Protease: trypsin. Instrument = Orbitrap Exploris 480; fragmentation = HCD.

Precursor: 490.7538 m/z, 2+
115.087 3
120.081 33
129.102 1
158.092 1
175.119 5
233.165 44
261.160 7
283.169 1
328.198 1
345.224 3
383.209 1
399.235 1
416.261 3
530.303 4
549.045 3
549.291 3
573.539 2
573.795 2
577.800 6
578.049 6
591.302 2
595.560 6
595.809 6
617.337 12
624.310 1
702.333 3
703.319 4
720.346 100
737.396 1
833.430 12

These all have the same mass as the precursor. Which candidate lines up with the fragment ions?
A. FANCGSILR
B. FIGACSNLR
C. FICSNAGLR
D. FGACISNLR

Choose C, FICSNAGLR. b and y ions with a match: 2 for A, 4 for B, 8 for C and 2 for D.

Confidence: 0.99
Fragment ions: 120.081 is immonium F | 158.092 is y1-NH3 | 175.119 is y1 | 233.165 is a2 | 261.160 is b2 | 328.198 is y3-NH3 | 345.224 is y3 | 399.235 is y4-NH3 | 416.261 is y4 | 530.303 is y5 | 617.337 is y6 | 702.333 is y7-H2O | 703.319 is y7-NH3 | 720.346 is y7 | 833.430 is y8